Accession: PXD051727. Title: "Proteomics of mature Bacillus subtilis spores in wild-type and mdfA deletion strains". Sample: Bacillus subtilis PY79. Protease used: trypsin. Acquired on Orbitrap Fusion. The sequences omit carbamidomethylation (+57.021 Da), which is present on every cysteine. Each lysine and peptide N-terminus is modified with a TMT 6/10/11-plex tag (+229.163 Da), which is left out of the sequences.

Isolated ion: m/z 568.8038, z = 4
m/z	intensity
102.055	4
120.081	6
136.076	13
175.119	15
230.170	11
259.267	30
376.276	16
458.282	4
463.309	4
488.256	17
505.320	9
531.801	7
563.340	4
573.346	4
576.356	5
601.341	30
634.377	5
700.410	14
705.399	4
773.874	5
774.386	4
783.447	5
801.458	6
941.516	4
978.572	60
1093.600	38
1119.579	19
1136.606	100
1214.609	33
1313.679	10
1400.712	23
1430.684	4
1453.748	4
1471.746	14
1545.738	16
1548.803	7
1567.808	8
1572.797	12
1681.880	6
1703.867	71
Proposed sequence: EELVTASVGTTLDEAEK, carrying a sodium ion in place of a proton (+21.982 Da) at an undetermined site
Match confidence: good
Other possibilities: -
Organism: Bacillus subtilis | Precursor neutral mass: 2271.186 Da
Marked peaks:
  102.055 imm. E
  230.170 whole tag
  376.276 y1
  488.256 b2
  505.320 y2
  573.346 a3
  576.356 y3
  601.341 b3
  700.410 b4
  705.399 y4
  783.447 b5-H2O
  801.458 b5
  941.516 b7-H2O
  1136.606 parent(2+)
  1214.609 y9
  1313.679 y10
  1400.712 y11
  1453.748 y12-H2O
  1471.746 y12
  1567.808 b13
  1572.797 y13